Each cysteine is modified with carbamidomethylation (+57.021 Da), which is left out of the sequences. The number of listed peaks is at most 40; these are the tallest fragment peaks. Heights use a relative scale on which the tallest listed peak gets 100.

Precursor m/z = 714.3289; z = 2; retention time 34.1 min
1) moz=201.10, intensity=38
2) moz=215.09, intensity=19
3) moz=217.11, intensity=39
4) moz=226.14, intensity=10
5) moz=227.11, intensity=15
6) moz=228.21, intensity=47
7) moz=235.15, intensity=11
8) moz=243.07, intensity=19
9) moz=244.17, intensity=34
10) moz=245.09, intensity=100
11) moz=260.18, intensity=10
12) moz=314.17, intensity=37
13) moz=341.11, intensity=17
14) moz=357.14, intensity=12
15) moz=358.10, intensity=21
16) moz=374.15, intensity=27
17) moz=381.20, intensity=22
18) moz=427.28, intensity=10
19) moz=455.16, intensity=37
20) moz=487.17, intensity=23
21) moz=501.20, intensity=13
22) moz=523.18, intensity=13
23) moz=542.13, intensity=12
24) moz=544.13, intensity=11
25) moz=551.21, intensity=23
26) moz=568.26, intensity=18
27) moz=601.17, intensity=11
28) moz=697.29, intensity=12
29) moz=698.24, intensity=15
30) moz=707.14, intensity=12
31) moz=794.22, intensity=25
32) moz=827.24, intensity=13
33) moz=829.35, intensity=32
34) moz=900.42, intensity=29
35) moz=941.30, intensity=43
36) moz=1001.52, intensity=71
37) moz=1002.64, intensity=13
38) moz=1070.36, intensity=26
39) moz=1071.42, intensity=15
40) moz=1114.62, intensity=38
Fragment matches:
m/z 244.17: y2 +PK
m/z 381.20: y3 +H
m/z 544.13: y4 +Y
m/z 707.14: y5 +Y
m/z 794.22: y6 +S
m/z 941.30: y7 +F
m/z 1070.36: y8 +E
m/z 245.09: b2 +DE
m/z 358.10: b3 +I
m/z 487.17: b4 +E
m/z 226.14: y2-H2O
m/z 217.11: a2
m/z 227.11: b2-H2O or y2-NH3
m/z 1071.42: y8 M+1
Call: DEIEFSYYHPK, 0.99
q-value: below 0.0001 | From protein: Uncharacterized protein YpmS (ypmS, P54179) | Residues: 176-186 | Organism: Bacillus subtilis

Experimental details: Taxon: Bacillus subtilis subsp. subtilis NCIB 3610 = ATCC 6051 = DSM 10. Sample conditions: strain: NCIB 3610; material: pellicle biofilm cells; time: 28 h. The digesting enzyme was trypsin. Fragmented by HCD. Fragments were measured at unit resolution, so match them within 0.5 m/z.